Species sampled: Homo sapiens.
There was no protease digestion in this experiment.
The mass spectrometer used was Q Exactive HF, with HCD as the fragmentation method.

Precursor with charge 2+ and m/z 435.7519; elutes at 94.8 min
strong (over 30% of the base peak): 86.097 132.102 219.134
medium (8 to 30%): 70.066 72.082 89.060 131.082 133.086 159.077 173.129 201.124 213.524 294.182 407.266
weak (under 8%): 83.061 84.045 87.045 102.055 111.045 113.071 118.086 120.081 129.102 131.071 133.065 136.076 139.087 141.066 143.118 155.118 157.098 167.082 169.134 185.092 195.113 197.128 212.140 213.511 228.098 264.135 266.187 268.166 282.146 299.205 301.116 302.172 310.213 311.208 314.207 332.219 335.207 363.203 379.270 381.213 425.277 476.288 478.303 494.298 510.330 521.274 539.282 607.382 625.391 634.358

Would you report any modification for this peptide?
No, nothing to report.

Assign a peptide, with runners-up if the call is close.
1. ASSPPVLSL, probability 98%

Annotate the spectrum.
70.066  immonium P
72.082  immonium V
86.097  immonium L/I
131.082  a2
132.102  y1
141.066  b2-H2O
157.098  int(SP-CO)
159.077  b2
167.082  int(SP-H2O)
169.134  int(PV-CO)
185.092  int(SP)
195.113  int(PP)
197.128  int(PV)
201.124  y2-H2O
219.134  y2
228.098  b3-H2O
264.135  int(SPP-H2O)
282.146  int(SPP)
294.182  int(PPV)
310.213  int(PVL)
314.207  y3-H2O
332.219  y3
381.213  int(SPPV)
407.266  int(PPVL)
494.298  int(PPVLS)
510.330  y5-H2O
521.274  b6-H2O
539.282  b6
607.382  y6-H2O
625.391  y6
634.358  b7-H2O

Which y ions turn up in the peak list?
y1, y2, y3 and y6.

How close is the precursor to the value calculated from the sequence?
The theoretical value, m/z 435.7502, yields a relative error of +3.9 ppm.

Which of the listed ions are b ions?
b2 and b6.